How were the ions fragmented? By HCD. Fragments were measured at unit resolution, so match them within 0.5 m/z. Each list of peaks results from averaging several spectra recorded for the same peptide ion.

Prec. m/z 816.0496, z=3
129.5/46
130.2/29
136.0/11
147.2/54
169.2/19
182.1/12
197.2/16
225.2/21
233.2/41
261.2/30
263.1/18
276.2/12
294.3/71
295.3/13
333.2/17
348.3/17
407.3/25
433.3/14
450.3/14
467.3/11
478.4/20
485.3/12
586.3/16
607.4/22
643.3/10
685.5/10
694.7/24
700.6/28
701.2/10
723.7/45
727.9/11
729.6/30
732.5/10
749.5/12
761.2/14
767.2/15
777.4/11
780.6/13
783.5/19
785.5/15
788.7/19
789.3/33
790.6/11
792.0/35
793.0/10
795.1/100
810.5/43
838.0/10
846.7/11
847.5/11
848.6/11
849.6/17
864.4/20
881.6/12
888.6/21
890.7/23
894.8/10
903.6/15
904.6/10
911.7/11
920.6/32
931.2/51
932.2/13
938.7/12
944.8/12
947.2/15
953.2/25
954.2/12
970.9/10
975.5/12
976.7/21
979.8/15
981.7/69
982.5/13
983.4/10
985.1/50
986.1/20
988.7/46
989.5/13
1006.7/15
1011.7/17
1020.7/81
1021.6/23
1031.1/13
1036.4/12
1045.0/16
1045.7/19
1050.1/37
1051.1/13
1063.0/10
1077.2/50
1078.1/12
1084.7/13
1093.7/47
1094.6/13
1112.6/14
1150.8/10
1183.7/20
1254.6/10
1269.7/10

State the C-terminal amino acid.
Lysine, K.

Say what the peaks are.
y1 147.2
y2 294.3
y3 407.3
y4 478.4
y5 607.4
y11 1254.6
y13++ 727.9
y14++ 792.0
y15++ 849.6
y16++ 931.2
y17++ 981.7
y18++ 1050.1
y19++ 1093.7
y19+++ 729.6
b2 261.2
b3 348.3
b4 485.3
b5 586.3
b6 749.5
b7 864.4
b14++ 789.3
b16++ 920.6
b17++ 985.1
b18++ 1020.7
b19++ 1077.2
y2-H2O 276.2
b4-H2O 467.3
a2 233.2
precursor-H2O+++ 810.5
Y immonium 136.0

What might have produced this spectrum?
M(ox)LSHTYDQSLGGRDFDEALFK
Est. probability: 0.99
Competing matches: -

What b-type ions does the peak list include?
b2, b3, b4, b5, b6, b7, b14, b16, b17, b18 and b19.

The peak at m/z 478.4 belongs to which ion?
That peak, m/z 478.4, is y4: the last 4 residues (ALFK), charge 1+.

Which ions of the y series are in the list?
y1, y2, y3, y4, y5, y11, y13, y14, y15, y16, y17, y18 and y19.